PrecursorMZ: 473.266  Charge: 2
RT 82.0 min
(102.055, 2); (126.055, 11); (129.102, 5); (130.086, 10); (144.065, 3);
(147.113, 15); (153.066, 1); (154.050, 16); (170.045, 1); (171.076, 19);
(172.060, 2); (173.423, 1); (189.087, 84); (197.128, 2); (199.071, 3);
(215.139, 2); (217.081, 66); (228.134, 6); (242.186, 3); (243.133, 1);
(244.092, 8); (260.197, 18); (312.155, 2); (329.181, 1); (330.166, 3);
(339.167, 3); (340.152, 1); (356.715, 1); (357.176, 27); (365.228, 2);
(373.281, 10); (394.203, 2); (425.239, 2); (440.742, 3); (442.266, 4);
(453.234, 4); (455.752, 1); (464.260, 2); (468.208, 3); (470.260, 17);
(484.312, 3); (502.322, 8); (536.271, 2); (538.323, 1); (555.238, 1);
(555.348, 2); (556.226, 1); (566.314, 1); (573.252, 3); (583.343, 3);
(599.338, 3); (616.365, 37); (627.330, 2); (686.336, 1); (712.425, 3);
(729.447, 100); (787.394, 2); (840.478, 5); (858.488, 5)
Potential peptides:
1) SELNEILK (99%)
Mods: none; Chemical formula: C41H72N10O15; Theoretical neutral mass: 944.5179 Da; Cleavages seen: 7 of 7; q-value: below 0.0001; From protein: Amidohydrolase (CLOSTASPAR_05263, C0D7L6); Position in protein: 2-9; Order not shown by the fragments: none
Annotated peaks: 102.055 imm(E) | 129.102 y(1)-H2O | 130.086 y(1)-NH3 | 147.113 y(1) | 189.087 a(2) | 199.071 b(2)-H2O | 215.139 internal EL-CO | 217.081 b(2) | 228.134 internal LN | 242.186 y(2)-H2O | 243.133 internal EL | 244.092 internal NE | 260.197 y(2) | 312.155 b(3)-H2O | 330.166 b(3) | 339.167 internal ELN-H2O | 356.715 y(6)-NH3²⁺ | 357.176 internal ELN | 365.228 y(6)²⁺ | 373.281 y(3) | 464.260 parent-H2O²⁺ | 470.260 internal LNEI | 484.312 y(4)-H2O | 502.322 y(4) | 555.238 b(5)-H2O | 556.226 b(5)-NH3 | 573.252 b(5) | 599.338 y(5)-NH3 | 616.365 y(5) | 686.336 b(6) | 712.425 y(6)-NH3 | 729.447 y(6) | 840.478 y(7)-H2O | 858.488 y(7)

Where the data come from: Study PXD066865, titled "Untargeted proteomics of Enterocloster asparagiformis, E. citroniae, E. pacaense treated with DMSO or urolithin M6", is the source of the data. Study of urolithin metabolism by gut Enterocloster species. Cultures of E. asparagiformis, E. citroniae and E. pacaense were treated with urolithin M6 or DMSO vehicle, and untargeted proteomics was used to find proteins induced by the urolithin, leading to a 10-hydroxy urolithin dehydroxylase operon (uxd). Recorded for this sample: material: cell lysate; treatment: vehicle (DMSO); time: 4 h. Proteins were subjected to digestion with trypsin. MS instrument: Orbitrap Fusion.